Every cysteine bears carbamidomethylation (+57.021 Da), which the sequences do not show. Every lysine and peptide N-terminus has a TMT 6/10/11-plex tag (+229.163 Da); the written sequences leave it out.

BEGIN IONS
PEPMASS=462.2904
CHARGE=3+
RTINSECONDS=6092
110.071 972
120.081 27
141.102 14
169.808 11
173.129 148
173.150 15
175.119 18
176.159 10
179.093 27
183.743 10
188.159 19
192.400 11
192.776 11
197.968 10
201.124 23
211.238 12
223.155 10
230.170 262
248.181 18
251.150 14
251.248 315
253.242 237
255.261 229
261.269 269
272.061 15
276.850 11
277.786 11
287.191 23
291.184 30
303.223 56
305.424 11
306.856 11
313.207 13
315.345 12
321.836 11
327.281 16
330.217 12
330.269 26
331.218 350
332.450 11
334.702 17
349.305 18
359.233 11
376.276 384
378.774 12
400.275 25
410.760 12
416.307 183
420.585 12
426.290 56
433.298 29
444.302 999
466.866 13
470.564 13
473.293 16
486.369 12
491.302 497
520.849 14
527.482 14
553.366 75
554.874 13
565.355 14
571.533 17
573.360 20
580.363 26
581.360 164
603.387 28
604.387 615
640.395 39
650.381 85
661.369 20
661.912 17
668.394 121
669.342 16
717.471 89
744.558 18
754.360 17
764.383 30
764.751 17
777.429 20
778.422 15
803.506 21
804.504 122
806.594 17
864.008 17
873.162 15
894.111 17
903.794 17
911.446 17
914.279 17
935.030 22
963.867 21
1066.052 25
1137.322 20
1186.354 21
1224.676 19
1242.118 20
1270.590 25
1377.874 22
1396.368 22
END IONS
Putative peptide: TLHSILDK
Confidence in the match: 0.99
Mods: only the fixed ones
Elemental formula: C57[13C]8H111N13[15N]2O17
Explained intensity: 70%
Cleavages seen: 7 of 7
Source protein: Uncharacterized protein (MGAL_10B081893, A0A8B6C383)
Organism: Mytilus galloprovincialis
Residues the ladder does not order: none
Peak assignments: y1 at 376.276, y2 at 491.302, y3 at 604.387, y4 at 717.471, y5 at 804.504, b1 at 331.218, b2 at 444.302, b3 at 581.360, b3²⁺ at 291.184, b4 at 668.394, b4²⁺ at 334.702, y2-H2O at 473.293, b2-H2O at 426.290, b4-H2O at 650.381, a1 at 303.223, a2 at 416.307, a3 at 553.366, a4 at 640.395, internal SI-CO at 173.129, internal SI at 201.124, internal LH-CO at 223.155, internal LH at 251.150, imm H at 110.071, intact tag at 230.170

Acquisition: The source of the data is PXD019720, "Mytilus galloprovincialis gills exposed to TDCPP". Source species: Mytilus galloprovincialis. Recorded for this sample: run type: fraction series; material: gills; mixed conditions: control, solvent control (acetone) and TDCPP 10 µg/L at 7 and 28 days; extract: high pH reversed-phase peptide fraction; fraction: fraction 6. enzyme=trypsin. Instrument | LTQ Orbitrap Elite.